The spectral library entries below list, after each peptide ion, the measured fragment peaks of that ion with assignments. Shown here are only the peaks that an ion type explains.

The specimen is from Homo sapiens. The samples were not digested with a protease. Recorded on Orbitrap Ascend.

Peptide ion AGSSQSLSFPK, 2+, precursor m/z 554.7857
129.102	346	y1-H2O
130.087	224	y1-NH3
147.113	283	y1
216.098	200	b3
226.155	121	y2-H2O
244.166	497	y2
285.119	151	b4-H2O
478.265	193	y4
591.349	120	y5
678.382	649	y6
806.446	308	y7
893.474	467	y8
962.494	999	y9-H2O
980.505	320	y9
Confidence in the match: very high

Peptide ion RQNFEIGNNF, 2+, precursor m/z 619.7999
120.081	400	imm. F
166.086	34	y1
263.103	46	y2-NH3
280.129	56	y2
391.164	55	internal-NFE
399.209	64	b3
434.167	45	y4-NH3
611.283	79	p-NH3^2
647.327	84	a5
675.321	999	b5
760.407	125	a6
788.404	933	b6
845.429	308	b7
959.470	542	b8
1073.516	118	b9
Confidence in the match: very high